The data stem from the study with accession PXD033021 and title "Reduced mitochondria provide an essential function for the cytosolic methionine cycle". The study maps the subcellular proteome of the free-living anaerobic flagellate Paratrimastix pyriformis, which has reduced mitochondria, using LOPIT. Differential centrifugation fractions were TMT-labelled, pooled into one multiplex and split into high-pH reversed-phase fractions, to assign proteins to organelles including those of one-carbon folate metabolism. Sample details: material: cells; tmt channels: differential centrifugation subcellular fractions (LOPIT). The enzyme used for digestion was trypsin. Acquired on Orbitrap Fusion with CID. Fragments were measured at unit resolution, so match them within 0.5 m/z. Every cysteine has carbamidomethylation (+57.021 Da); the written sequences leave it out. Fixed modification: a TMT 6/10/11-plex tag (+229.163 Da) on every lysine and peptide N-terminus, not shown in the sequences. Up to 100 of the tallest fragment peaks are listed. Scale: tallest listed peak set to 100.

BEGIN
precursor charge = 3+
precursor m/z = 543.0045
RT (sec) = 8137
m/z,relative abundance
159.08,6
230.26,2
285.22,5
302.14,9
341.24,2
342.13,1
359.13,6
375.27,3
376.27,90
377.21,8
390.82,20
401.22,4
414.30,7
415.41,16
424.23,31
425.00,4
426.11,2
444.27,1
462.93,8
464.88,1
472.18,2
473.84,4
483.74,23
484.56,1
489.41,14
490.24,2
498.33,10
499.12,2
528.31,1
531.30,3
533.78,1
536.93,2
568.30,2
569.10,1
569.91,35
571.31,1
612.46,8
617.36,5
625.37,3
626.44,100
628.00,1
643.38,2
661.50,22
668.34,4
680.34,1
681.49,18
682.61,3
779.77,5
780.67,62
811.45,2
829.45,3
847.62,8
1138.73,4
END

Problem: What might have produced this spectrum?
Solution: ALPGLVWDGIK
Confidence: very high, 99%

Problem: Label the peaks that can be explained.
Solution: 376.27: y1, 489.41: y2, 661.50: y4, 847.62: y5, 424.23: y5²⁺, 473.84: y6²⁺, 414.30: b2, 568.30: b4, 681.49: b5, 780.67: b6, 390.82: b6²⁺, 483.74: b7²⁺, 1138.73: b9, 569.91: b9²⁺, 626.44: b10²⁺, 643.38: y4-H2O, 829.45: y5-H2O, 415.41: y5-H2O²⁺, 617.36: b10-H2O²⁺, 159.08: imm W, 377.21: y1 iso1, 490.24: y2 iso1, 569.10: b4 iso1, 682.61: b5 iso1

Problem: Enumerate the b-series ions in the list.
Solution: b2, b4, b5, b6, b7, b9 and b10.

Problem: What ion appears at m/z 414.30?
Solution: The annotation at m/z 414.30 is b2, which stands for the first 2 residues (AL), charge 1+.